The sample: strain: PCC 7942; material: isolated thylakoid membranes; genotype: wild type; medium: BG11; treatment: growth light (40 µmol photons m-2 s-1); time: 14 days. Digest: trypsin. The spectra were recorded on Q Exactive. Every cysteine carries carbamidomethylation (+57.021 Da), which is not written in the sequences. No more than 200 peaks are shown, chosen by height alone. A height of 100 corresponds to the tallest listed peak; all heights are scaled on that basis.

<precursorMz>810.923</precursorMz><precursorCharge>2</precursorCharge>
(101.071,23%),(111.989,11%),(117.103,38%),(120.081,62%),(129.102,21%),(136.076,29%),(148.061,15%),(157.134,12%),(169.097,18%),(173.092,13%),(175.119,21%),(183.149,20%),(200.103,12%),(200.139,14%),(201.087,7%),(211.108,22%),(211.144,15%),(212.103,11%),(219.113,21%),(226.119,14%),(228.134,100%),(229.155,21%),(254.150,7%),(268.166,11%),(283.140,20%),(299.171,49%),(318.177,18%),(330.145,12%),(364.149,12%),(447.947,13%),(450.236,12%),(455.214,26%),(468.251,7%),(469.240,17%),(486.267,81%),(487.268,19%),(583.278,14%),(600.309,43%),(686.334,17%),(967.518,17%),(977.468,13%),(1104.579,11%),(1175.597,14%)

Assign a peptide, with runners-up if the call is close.
* VQAFAEYLVNPANGK 0.99

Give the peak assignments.
318.177 y3, 486.267 y5, 600.309 y6, 1175.597 y11, 228.134 b2, 299.171 b3, 129.102 y1-H2O, 469.240 y5-NH3, 583.278 y6-NH3, 211.108 b2-NH3, 200.139 a2, 169.097 PA internal, 173.092 AE-CO internal, 200.103 QA internal, 201.087 AE internal, 212.103 NP internal, 219.113 AF internal, 283.140 NPA internal, 364.149 AEY internal, 101.071 immonium Q, 120.081 immonium F, 136.076 immonium Y, 487.268 y5 13C

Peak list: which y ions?
y3, y5, y6 and y11.

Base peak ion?
m/z 228.134, ion b2, the first 2 residues (VQ), charge 1+.